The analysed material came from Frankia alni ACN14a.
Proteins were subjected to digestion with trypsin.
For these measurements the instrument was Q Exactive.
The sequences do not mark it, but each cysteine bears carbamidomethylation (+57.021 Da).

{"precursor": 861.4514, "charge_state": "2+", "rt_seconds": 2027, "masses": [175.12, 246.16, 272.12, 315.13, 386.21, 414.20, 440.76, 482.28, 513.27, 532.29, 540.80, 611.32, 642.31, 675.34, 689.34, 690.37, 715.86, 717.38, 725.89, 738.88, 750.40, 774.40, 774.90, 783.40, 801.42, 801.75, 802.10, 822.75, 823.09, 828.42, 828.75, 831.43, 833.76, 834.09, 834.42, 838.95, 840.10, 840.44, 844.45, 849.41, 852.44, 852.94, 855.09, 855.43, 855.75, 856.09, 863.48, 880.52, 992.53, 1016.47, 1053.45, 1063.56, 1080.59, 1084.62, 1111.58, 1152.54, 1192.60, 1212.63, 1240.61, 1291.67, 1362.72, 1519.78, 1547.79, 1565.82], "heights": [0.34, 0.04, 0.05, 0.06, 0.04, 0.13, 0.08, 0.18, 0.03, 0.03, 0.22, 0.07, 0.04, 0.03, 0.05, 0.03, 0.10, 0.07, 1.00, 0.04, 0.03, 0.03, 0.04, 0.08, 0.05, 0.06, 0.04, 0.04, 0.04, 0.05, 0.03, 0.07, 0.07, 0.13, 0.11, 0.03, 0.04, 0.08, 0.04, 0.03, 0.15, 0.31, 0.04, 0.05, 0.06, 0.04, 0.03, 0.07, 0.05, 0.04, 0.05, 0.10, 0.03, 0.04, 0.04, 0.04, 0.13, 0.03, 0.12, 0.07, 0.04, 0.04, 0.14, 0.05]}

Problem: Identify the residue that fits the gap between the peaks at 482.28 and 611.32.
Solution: That is a gap of 129.04, so it matches glutamate (E) (residue mass 129.04).

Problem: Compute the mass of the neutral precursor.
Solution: First m/z − 1.00728, then × 2: 1720.888 Da.

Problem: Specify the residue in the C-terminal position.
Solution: Arginine [R].

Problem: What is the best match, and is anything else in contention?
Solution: VGDAAVEAELREHVAR
Probability: 99%

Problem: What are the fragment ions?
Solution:
175.12: y1
246.16: y2
482.28: y4
611.32: y5
880.52: y7
1080.59: y9
540.80: y9++
690.37: y12++
725.89: y13++
1565.82: y14
783.40: y14++
272.12: b3
414.20: b5
513.27: b6
642.31: b7
1111.58: b11
1240.61: b12
689.34: b13++
738.88: b14++
1547.79: b15
774.40: b15++
750.40: y6-NH3
863.48: y7-NH3
992.53: y8-NH3
1063.56: y9-NH3
532.29: y9-NH3++
1192.60: y10-NH3
1291.67: y11-NH3
1362.72: y12-NH3
717.38: y13-NH3++
774.90: y14-NH3++
386.21: a5
1212.63: a12
1519.78: a15
852.44: p-H2O++
852.94: p-NH3++
315.13: int GDAA

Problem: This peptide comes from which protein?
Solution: Acetate--CoA ligase (acs, Q0RDF8), residues 612 to 627.

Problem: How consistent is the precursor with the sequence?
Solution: Error in ppm: +1.5 (calculated m/z 861.4501).